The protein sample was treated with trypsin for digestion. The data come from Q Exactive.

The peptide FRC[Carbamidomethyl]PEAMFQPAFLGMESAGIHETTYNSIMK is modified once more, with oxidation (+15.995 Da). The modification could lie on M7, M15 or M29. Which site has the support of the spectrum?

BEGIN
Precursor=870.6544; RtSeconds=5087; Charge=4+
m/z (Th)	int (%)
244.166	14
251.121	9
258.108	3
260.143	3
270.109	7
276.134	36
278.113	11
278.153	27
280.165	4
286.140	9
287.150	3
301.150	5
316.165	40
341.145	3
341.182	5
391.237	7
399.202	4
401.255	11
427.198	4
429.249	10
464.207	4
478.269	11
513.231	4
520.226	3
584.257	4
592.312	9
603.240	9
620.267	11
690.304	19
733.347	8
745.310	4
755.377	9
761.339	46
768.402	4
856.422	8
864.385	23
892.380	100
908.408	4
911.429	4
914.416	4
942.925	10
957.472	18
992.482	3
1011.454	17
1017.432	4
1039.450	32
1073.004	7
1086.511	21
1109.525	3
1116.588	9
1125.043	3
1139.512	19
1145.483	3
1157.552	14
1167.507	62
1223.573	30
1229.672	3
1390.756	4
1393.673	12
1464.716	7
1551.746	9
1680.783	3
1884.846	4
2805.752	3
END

It is M15, and not M7, that fits b7 at 892.380, b8 at 1039.450 and b9 at 1167.507. Fits M15, not M29: y2 at 278.153, y9 at 1086.511 and y10 at 1223.573. The modified residue is M15: FRC[Carbamidomethyl]PEAMFQPAFLGM[Oxidation]ESAGIHETTYNSIMK.

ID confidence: 99%
Marked peaks:
- 278.153: y2
- 391.237: y3
- 478.269: y4
- 592.312: y5
- 755.377: y6
- 856.422: y7
- 957.472: y8
- 1086.511: y9
- 1223.573: y10
- 1393.673: y12
- 1464.716: y13
- 1551.746: y14
- 1680.783: y15
- 914.416: y16++
- 1884.846: y17
- 942.925: y17++
- 1073.004: y19++
- 464.207: b3
- 690.304: b5
- 761.339: b6
- 892.380: b7
- 1039.450: b8
- 520.226: b8++
- 1167.507: b9
- 584.257: b9++
- 260.143: y2-H2O
- 287.150: b2-NH3
- 733.347: a6
- 864.385: a7
- 1011.454: a8
- 1139.512: a9
- 276.134: FQ internal
- 278.113: YN internal
- 316.165: PAF internal
- 429.249: PAFL internal